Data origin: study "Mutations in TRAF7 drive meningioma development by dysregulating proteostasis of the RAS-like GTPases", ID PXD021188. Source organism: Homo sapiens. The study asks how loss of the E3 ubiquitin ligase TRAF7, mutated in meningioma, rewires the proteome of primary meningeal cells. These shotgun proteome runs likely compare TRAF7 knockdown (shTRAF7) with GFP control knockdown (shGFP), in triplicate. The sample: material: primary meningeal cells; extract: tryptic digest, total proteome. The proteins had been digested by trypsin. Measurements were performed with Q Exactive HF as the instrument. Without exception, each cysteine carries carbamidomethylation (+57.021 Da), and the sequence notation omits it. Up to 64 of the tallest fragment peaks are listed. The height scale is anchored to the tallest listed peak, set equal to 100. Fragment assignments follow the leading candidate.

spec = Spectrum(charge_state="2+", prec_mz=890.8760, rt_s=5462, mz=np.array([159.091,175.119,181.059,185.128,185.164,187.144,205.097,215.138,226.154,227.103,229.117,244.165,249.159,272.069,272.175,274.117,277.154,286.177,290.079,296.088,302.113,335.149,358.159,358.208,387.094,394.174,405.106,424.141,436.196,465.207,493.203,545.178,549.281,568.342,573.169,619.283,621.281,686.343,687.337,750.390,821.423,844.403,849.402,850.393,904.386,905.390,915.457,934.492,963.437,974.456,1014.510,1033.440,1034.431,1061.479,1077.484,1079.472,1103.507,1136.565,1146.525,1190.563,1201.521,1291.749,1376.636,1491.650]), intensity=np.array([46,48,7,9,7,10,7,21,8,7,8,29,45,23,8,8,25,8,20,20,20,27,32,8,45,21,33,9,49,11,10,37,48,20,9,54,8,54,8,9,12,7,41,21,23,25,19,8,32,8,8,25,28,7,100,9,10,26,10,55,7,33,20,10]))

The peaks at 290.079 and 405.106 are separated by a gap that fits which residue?
The difference is 115.027, which corresponds to aspartate (D), residue mass 115.027.

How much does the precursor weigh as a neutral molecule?
Neutral mass = 2 × (m/z − 1.00728) = 1779.737 Da.

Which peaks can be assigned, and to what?
175.12 [y1 +R] | 335.15 [y2 +C] | 436.20 [y3 +T] | 549.28 [y4 +L] | 686.34 [y5 +H] | 849.40 [y6 +Y] | 963.44 [y7 +N] | 1077.48 [y8 +N] | 1190.56 [y9 +L] | 1376.64 [y10 +W] | 290.08 [b2 +EC] | 405.11 [b3 +D] | 272.07 [b2-H2O] | 387.09 [b3-H2O] | 573.17 [b4-H2O] | 187.14 [LT-CO internal] | 215.14 [LT internal] | 274.12 [DW-CO internal] | 302.11 [DW internal] | 159.09 [immonium W]

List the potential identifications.
1. ECDWLNNYHLTCR	firm, 99%

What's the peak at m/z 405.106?
Peak at m/z 405.106, assigned b3: the first 3 residues (ECD), charge 1+.

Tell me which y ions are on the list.
y1, y2, y3, y4, y5, y6, y7, y8, y9 and y10.